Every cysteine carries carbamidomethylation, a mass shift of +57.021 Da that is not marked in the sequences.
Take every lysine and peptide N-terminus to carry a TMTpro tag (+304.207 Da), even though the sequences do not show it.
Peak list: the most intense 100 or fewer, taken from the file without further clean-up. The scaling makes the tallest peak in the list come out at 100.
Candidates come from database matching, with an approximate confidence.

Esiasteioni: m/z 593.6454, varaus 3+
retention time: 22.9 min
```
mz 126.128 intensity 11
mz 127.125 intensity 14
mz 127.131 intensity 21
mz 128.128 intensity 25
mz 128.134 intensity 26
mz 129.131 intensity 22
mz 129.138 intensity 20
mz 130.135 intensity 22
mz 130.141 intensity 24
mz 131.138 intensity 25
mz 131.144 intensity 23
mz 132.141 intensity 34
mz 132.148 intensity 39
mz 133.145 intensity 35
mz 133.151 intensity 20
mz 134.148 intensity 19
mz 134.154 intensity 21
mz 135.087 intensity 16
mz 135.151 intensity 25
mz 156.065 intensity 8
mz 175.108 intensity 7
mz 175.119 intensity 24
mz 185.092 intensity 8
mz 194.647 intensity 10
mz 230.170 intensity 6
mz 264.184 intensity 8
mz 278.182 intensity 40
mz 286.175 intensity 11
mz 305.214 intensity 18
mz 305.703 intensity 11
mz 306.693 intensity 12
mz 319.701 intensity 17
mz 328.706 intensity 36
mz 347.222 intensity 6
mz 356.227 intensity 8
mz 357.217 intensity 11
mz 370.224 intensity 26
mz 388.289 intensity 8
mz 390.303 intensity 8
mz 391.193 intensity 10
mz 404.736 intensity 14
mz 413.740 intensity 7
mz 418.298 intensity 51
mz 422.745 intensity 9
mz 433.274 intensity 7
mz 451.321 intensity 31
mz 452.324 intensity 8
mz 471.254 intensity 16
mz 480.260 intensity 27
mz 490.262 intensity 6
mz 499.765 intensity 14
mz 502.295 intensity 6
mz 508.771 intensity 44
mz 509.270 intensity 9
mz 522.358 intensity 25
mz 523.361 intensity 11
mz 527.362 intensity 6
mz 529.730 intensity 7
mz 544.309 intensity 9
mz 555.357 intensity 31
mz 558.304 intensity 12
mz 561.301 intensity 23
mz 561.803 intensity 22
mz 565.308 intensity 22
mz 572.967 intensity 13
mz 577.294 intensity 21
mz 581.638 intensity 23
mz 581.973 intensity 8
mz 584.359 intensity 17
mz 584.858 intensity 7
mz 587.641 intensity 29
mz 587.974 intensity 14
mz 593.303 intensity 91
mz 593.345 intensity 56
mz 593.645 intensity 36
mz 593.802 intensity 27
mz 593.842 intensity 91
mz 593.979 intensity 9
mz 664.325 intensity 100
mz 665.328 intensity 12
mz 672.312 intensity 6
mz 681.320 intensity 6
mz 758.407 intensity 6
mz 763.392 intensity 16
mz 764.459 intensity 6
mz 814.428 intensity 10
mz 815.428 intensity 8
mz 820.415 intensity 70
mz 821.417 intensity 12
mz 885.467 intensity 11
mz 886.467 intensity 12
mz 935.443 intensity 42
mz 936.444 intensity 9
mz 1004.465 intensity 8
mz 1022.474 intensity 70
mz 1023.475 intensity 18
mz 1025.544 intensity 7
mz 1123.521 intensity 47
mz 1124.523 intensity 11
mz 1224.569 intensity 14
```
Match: IHTTSDGVSSVSER (prob. 0.99)
Formula: C67[13C]7H124N20[15N]2O28
Calculated monoisotopic mass: 1777.9131 Da
Explained intensity: 66%
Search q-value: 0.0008
Observed mass: 1777.914 Da
Peaks accounted for: 664.325: y6 | 820.415: y8 | 1022.474: y10 | 418.298: b1 | 1123.521: y11 | 508.771: b7^2+ | 935.443: y9 | 278.182: b2^2+ | 132.148: tag reporter | 328.706: b3^2+ | 593.645: precursor^3+ | 133.145: tag reporter | 132.141: tag reporter | 555.357: b2 | 587.641: precursor-18^3+ | 480.260: b6^2+ | 128.134: tag reporter | 370.224: b4-18^2+ | 131.138: tag reporter | 135.151: tag reporter | 128.128: tag reporter | 175.119: y1 | 130.141: tag reporter | 131.144: tag reporter | 130.135: tag reporter | 129.131: tag reporter | 127.131: tag reporter | 134.154: tag reporter | 577.294: y5 | 129.138: tag reporter | 133.151: tag reporter | 134.148: tag reporter | 1023.475: y10 isotope | 305.214: intact tag | 319.701: b3-18^2+ | 763.392: y7 | 471.254: b6-18^2+ | 1224.569: y12 | 587.974: precursor-18^3+ isotope | 127.125: tag reporter | 499.765: b7-18^2+ | 821.417: y8 isotope | 558.304: b8^2+ | 665.328: y6 isotope | 126.128: tag reporter | 1124.523: y11 isotope | 391.193: y3 | 509.270: b7^2+ isotope | 422.745: b5^2+ | 936.444: y9 isotope | 593.979: precursor^3+ isotope | 390.303: a1 | 1004.465: y10-18 | 413.740: b5-18^2+ | 527.362: a2 | 490.262: y4 | 672.312: y13-18^2+ | 681.320: y13^2+

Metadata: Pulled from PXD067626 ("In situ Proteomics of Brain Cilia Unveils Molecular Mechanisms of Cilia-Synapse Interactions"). The sample was taken from Mus musculus. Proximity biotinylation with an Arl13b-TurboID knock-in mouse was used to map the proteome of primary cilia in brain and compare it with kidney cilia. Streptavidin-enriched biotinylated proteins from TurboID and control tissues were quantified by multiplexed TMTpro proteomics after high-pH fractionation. Sample conditions: extract: streptavidin-enriched biotinylated proteins; fraction: fraction 3. The proteins underwent trypsin digestion. Fragmentation method: HCD.